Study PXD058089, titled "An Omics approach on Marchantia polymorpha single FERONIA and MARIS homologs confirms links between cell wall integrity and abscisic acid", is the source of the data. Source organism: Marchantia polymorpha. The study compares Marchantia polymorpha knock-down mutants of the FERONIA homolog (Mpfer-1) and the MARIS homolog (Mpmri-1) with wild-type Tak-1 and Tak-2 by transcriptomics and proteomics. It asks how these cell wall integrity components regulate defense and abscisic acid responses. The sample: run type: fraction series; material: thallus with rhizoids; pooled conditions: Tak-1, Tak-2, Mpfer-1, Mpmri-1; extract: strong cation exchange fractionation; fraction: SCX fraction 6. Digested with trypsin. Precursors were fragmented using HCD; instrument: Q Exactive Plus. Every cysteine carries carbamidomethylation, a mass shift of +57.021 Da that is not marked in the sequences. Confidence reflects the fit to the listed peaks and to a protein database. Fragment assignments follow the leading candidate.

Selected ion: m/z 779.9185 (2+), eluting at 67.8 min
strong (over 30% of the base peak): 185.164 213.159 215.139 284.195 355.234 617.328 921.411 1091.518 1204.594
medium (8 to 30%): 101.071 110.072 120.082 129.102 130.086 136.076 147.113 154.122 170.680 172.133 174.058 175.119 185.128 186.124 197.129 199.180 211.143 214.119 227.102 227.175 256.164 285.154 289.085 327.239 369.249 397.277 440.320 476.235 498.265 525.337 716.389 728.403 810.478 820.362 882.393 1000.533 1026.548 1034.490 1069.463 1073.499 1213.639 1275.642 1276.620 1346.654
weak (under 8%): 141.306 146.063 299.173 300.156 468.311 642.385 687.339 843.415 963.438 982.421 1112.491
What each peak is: y1 +K 147.113, y4 +AEE 476.235, y7 +SEQ 820.362, y8 +T 921.411, y9 +L 1034.490, y10 +G 1091.518, y11 +I 1204.594, y12 +A 1275.642, y13 +A 1346.654, b2 +VL 213.159, b3 +A 284.195, b4 +A 355.234, b5 +I 468.311, b6 +G 525.337, y1-H2O 129.102, y1-NH3 130.086, y10-H2O 1073.499, a2 185.164, a4 327.239, a5 440.320, int(LA) 185.128, int(LT-H2O) 197.129, int(LT) 215.139, int(LAA) 256.164, int(LAAI) 369.249, imm(Q) 101.071
Assignment: VLAAIGLTSEQAEEK
Estimated confidence: 99%
Modified residues: none
Molecular formula: C67H115N17O25
Explained intensity: 59%
Bond coverage: 9 of 14
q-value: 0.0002
Protein: Aminoacyl-transfer RNA synthetases class-II family profile domain-containing protein (AXG93_1913s1870, A0A176WL36)
Location: 594-608
Species: Marchantia polymorpha
Order not shown by the fragments: V1-L2, S9-Q11, A12-E14